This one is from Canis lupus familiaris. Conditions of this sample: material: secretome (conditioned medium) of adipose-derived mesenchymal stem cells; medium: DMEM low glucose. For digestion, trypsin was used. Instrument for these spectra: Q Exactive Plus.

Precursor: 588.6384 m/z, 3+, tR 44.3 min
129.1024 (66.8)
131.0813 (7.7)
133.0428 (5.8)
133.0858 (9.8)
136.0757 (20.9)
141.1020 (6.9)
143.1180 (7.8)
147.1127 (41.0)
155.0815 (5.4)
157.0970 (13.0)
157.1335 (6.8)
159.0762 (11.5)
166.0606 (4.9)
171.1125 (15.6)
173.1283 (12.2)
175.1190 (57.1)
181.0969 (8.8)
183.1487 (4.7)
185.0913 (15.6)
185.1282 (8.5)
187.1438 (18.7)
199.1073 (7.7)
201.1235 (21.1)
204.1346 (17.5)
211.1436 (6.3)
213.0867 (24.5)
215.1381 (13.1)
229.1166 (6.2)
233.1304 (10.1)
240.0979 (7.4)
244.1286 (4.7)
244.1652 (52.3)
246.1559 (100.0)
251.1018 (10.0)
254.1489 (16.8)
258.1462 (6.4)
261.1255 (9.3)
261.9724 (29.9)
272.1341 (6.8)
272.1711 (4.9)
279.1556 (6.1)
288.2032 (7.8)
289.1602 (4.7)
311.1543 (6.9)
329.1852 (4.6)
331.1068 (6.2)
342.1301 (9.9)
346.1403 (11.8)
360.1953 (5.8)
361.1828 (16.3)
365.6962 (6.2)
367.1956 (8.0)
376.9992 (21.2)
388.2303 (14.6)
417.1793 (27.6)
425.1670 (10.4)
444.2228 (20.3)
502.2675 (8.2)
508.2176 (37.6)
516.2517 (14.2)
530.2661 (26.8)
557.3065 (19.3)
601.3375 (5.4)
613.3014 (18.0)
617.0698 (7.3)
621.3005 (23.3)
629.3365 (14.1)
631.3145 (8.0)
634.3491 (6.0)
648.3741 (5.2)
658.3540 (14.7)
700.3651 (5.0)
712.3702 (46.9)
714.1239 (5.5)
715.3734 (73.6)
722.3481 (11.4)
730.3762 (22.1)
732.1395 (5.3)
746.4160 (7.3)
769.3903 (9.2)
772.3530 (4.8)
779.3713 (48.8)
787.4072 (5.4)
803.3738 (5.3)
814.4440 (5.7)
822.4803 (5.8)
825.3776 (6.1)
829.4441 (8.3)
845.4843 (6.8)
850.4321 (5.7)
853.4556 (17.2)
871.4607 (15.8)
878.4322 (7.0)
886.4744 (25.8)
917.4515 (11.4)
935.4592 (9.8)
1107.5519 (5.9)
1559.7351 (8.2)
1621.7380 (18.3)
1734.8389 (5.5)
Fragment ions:
175.12	y1
181.10	y3^2
246.16	y2
258.15	int TVG
279.16	y5-64^2
311.15	y5^2
346.14	int PTM(ox)
361.18	y3
417.18	int PTM(ox)A
444.22	y4-64
508.22	y4
516.25	b5
530.27	int PTM(ox)AL
557.31	y5-64
601.34	a6
621.30	y5
629.34	b6
631.31	int PTM(ox)ALT
658.35	y6-64
712.37	b7-18
715.37	y7-64
722.35	y6
730.38	b7
779.37	y7
814.44	y8-64
829.44	b8
871.46	y9-64
878.43	y8
886.47	b9
917.45	y9-18
935.46	y9
Candidates, best first:
#1 VPTM(ox)ALTVGVGTLM(ox)DAR	very high, 98%
Calculated monoisotopic mass: 1762.8957 Da; Mass error: -1.3 ppm; Cleavages seen: 12 of 16; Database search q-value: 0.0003; From protein: Glucosamine-6-phosphate isomerase (GNPDA1, A0A8C0M750); Protein positions: 201-217; Taxon: Canis lupus; Observed mass: 1762.893 Da; Order taken from the database: V1-A5